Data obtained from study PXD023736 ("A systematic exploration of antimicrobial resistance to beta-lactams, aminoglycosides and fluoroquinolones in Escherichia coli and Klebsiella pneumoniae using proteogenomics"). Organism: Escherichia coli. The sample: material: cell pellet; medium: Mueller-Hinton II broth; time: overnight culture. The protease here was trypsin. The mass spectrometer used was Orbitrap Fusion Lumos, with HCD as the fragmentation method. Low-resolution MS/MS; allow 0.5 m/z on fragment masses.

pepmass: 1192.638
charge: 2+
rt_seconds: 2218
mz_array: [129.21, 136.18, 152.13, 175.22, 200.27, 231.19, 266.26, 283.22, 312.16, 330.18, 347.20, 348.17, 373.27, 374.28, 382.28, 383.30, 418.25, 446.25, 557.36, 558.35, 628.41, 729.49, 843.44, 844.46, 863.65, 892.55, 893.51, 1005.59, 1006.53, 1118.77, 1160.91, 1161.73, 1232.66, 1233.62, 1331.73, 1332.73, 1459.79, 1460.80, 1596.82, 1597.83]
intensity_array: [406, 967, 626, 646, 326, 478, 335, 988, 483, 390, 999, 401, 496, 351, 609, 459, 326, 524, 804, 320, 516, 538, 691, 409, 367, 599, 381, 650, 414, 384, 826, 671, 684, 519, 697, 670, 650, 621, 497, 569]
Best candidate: M[Oxidation]AQVVDKHQVNILYTAPTAIR
How sure: high, 99%
Bond coverage: 13 of 20
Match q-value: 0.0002
Source protein: Acetyl-coenzyme A synthetase (acs, Q8X5T5)
Position in protein: 342-362
Organism: Escherichia coli
Identified fragments: y(1)+ +R (175.22), y(5)+ (557.36), y(6)+ +A (628.41), y(7)+ +T (729.49), y(8)+ +Y (892.55), y(9)+ +L (1005.59), y(10)+ +I (1118.77), y(11)+ +N (1232.66), y(12)+ +V (1331.73), y(13)+ +Q (1459.79), y(14)+ +H (1596.82), b(3)+ +M[Oxidation]AQ (347.20), b(4)+ +V (446.25), b(3)-NH3+ (330.18), a(4)+ (418.25), imm. Y (136.18), y(5)+ iso1 (558.35), y(8)+ iso1 (893.51), y(9)+ iso1 (1006.53), y(11)+ iso1 (1233.62), y(12)+ iso1 (1332.73), y(13)+ iso1 (1460.80), y(14)+ iso1 (1597.83)